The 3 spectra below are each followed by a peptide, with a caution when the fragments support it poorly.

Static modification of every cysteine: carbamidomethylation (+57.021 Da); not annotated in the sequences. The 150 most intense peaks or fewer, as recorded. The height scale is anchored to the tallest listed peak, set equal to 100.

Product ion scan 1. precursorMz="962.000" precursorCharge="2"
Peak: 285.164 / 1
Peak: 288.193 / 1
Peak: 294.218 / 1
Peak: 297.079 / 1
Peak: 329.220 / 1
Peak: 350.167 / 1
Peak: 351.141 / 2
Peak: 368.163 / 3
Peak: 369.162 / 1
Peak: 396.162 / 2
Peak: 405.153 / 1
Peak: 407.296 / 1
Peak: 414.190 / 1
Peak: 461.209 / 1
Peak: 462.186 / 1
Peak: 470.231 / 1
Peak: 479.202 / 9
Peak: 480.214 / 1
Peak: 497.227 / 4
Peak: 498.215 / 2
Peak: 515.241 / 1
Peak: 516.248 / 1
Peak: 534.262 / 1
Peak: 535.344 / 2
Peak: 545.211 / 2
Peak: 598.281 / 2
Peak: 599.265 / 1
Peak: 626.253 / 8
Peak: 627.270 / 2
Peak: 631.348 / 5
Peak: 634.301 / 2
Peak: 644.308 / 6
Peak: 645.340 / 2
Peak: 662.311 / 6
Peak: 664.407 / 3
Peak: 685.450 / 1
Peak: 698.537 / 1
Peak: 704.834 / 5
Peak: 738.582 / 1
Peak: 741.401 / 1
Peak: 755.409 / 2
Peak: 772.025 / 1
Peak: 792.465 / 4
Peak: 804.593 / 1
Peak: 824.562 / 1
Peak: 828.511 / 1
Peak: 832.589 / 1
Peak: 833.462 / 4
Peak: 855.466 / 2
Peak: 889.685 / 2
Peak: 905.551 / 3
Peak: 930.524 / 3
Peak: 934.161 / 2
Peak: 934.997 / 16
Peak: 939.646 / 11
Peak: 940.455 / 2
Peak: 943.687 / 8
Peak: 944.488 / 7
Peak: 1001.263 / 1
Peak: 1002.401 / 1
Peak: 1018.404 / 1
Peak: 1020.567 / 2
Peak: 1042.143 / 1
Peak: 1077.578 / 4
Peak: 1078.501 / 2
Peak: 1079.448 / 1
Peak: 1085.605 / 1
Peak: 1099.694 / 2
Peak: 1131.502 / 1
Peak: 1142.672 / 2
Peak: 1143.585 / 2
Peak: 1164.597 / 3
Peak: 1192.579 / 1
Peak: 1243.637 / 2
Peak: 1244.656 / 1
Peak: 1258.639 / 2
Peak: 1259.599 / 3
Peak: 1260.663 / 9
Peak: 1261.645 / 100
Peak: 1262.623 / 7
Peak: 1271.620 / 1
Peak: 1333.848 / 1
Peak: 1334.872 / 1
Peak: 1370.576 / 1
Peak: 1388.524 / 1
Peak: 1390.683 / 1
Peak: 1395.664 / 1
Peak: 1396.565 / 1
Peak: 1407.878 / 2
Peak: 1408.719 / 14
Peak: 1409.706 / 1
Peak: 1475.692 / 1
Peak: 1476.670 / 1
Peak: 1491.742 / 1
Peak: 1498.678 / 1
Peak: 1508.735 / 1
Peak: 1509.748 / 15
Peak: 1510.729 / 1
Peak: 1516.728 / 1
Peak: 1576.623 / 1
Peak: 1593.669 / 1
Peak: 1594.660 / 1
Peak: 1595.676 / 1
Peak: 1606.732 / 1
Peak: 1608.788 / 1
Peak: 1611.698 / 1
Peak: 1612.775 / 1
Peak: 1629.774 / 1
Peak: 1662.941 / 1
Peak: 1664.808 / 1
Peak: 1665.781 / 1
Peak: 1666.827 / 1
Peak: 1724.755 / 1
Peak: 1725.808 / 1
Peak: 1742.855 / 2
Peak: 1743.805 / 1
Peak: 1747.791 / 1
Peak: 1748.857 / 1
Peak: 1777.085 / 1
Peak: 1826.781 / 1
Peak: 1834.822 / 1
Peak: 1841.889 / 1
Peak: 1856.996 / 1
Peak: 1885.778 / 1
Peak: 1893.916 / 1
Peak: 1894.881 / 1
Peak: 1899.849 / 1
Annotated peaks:
y2: 294.218
y3: 407.296
y4: 535.344
y5: 664.407
y6: 792.465
y7: 905.551
y8: 1020.567
y9: 1077.578
y10: 1164.597
y11: 1261.645
y11(2+): 631.348
y12: 1408.719
y13: 1509.748
y13(2+): 755.409
y15(2+): 833.462
b4: 414.190
b5: 515.241
b6: 662.311
b10: 1018.404
b11: 1131.502
b12: 1259.599
b14: 1516.728
b15: 1629.774
b16: 1742.855
y11-H2O: 1243.637
y11-NH3: 1244.656
y12-H2O: 1390.683
y13-H2O: 1491.742
b5-H2O: 497.227
b5-NH3: 498.215
b6-H2O: 644.308
b13-H2O: 1370.576
b14-H2O: 1498.678
b15-H2O: 1611.698
b15-NH3: 1612.775
b16-NH3: 1725.808
int PSGDIQ: 598.281
y12 iso1: 1409.706
y13 iso1: 1510.729
Candidate: EQGVTFPSGDIQEQLIR(+6)
Assignment confidence: near certain
Matched intensity: 57%; From protein: Fatty acid synthase (FASN, P49327); Location: 258-274

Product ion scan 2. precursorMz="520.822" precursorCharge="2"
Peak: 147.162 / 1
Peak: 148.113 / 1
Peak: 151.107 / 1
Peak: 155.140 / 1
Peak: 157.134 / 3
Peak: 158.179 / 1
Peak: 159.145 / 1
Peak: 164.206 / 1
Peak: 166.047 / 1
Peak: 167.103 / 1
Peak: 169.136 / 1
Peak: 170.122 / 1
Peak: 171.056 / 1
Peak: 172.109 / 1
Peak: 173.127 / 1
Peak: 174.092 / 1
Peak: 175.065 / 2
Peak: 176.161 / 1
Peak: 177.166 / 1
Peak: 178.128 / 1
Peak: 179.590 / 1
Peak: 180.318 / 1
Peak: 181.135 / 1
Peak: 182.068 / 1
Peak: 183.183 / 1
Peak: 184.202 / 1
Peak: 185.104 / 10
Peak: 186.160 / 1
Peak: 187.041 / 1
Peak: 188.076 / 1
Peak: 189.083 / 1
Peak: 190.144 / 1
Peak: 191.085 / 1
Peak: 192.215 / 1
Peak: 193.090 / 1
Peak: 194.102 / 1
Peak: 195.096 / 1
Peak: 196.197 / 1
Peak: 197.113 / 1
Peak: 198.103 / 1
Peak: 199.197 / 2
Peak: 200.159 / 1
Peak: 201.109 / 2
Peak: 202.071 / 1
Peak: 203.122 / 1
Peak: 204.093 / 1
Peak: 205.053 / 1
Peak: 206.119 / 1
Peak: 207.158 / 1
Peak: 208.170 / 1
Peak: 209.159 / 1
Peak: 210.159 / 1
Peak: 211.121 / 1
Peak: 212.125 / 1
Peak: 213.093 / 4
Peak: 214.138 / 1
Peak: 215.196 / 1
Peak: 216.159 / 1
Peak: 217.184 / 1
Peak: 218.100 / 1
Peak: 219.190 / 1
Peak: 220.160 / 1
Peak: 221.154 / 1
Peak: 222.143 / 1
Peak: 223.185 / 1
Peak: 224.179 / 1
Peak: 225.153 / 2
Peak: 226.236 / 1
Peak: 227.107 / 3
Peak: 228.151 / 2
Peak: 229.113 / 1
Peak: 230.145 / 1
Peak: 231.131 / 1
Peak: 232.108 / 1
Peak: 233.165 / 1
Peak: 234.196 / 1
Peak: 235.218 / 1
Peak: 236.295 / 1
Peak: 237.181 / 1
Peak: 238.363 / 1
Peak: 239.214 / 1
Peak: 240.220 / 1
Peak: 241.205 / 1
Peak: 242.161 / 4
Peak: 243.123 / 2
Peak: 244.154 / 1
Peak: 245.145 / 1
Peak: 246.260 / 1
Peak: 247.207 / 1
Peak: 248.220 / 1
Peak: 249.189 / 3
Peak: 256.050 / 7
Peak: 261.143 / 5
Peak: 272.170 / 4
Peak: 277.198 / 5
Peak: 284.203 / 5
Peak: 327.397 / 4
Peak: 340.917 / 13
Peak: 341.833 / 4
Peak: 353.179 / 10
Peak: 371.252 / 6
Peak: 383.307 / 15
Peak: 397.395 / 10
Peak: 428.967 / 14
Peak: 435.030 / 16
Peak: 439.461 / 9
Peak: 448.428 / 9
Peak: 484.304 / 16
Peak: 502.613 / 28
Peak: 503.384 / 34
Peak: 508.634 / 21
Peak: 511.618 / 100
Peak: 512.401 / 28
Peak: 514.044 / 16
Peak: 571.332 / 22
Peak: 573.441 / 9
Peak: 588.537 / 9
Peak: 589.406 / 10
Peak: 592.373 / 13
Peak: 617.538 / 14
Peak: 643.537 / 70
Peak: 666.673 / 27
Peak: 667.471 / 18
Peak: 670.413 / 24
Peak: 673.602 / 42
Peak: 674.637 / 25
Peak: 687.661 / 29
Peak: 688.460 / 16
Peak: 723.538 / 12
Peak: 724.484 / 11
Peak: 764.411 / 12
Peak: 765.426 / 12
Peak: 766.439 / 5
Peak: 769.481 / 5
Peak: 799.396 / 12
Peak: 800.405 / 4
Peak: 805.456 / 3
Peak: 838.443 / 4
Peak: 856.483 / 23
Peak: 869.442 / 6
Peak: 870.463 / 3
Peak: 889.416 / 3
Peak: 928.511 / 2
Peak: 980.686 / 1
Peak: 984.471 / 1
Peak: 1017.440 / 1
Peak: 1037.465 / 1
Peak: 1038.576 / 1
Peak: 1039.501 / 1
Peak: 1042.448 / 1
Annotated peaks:
y2: 284.203
y4: 484.304
y5: 571.332
y6: 670.413
y7: 769.481
b3: 272.170
b9: 856.483
a2: 157.134
Candidate: ALSVVSTVVR(+10)
Assignment confidence: likely

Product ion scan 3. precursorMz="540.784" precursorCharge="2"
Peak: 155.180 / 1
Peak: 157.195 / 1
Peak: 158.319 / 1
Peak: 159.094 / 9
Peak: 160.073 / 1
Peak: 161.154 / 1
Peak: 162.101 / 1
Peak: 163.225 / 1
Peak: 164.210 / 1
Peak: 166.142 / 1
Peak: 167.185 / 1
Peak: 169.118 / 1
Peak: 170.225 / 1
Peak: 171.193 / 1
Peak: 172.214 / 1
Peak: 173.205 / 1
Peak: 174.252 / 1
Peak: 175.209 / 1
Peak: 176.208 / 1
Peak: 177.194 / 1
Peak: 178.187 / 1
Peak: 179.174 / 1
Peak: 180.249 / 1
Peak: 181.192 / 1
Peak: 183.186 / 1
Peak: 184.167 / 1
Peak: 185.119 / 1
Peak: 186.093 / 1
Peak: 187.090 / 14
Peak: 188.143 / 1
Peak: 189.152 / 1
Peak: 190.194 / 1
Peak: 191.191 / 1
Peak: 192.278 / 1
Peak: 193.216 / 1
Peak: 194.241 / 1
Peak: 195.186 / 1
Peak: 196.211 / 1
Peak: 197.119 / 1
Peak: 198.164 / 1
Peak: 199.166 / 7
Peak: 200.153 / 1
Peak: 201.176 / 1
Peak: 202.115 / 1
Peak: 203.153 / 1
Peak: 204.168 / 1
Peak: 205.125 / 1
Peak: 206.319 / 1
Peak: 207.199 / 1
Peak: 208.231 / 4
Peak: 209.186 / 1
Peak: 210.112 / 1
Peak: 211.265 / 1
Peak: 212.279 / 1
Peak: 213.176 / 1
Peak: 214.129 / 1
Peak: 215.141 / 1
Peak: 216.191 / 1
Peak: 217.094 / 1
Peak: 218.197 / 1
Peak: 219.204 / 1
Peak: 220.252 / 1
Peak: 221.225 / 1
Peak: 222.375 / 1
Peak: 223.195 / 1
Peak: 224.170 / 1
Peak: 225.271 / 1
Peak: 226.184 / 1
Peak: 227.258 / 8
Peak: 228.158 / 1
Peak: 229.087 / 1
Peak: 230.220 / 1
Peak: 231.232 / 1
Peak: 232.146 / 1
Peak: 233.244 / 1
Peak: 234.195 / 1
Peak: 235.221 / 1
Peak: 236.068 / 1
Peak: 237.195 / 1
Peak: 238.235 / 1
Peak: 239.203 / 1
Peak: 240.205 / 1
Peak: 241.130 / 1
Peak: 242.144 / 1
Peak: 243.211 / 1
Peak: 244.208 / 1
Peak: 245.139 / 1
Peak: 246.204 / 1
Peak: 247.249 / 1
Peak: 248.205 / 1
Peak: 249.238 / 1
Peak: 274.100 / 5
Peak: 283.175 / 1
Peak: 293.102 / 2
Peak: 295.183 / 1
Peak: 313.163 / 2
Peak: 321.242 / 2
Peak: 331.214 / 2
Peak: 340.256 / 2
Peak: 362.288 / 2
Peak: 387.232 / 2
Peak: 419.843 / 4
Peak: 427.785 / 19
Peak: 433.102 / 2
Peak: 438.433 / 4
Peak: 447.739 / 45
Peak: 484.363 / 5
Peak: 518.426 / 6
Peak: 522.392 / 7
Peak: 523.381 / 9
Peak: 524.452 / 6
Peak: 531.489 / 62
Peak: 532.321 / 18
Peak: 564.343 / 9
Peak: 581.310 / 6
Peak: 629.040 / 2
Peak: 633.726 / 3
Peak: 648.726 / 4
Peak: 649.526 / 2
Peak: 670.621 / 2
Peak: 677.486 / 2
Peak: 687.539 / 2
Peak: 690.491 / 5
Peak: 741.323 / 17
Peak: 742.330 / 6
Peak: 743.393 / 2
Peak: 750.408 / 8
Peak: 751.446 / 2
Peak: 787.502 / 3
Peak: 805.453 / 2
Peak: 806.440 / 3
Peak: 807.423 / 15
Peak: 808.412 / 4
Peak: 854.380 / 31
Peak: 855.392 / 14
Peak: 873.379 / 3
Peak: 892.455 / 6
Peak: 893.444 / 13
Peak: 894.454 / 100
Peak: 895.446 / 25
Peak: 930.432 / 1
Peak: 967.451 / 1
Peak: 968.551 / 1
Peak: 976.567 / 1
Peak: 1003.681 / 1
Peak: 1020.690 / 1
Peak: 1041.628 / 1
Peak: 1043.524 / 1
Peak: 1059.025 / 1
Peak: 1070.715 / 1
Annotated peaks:
y3: 321.242
y5: 564.343
y6: 750.408
y7: 807.423
y8: 894.454
y8(2+): 447.739
b8: 873.379
b9: 930.432
imm(W): 159.094
y8 iso1: 895.446
Candidate: SVSGWNELGK(+4)
Assignment confidence: near certain
Matched intensity: 38%; From protein: Trinucleotide repeat-containing gene 6A protein (TNRC6A, Q8NDV7); Location: 883-892

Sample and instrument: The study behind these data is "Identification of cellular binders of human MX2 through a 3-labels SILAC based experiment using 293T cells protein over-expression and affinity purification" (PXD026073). Sampled organism(s): Homo sapiens. The protease here was trypsin. Note that the instrument was LTQ Orbitrap Velos. Charge deconvolution was applied to those fragments whose charge was readable.